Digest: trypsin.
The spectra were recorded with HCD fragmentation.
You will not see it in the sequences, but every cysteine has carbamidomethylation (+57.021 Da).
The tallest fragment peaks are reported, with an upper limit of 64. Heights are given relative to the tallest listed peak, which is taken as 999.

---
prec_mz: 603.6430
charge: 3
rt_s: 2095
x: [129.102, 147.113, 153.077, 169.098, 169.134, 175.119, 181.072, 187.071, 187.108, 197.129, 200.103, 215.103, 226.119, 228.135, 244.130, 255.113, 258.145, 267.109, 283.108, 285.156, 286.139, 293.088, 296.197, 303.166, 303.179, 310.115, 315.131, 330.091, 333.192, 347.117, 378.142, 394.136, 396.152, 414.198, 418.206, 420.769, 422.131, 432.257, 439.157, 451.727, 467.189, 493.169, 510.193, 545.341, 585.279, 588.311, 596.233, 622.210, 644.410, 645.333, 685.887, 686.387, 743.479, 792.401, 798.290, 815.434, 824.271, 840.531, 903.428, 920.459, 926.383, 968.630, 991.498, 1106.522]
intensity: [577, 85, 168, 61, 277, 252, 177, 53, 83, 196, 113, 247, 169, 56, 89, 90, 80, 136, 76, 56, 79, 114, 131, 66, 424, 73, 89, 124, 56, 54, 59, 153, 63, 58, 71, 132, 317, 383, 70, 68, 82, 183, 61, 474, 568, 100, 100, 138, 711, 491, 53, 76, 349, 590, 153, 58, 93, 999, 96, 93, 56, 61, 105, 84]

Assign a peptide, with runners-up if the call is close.
1. (carb)-HEEAESDKPVVIGSIR | 0.99

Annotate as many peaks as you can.
a1 (153.077); y1 (175.119); b1 (181.072); internal IGS (258.145); internal PVV (296.197); b2 (310.115); y8^2+ (420.769); y4 (432.257); b3 (439.157); b4 (510.193); y5 (545.341); y6 (644.410); y13^2+ (685.887); y13^2+ 13C (686.387); y7 (743.479); y8 (840.531); y9 (968.630)

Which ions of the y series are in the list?
y1, y4, y5, y6, y7, y8, y9 and y13.

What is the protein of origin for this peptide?
Beta/gamma crystallin domain-containing protein 1 (CRYBG1, Q9Y4K1), residues 1507 to 1522.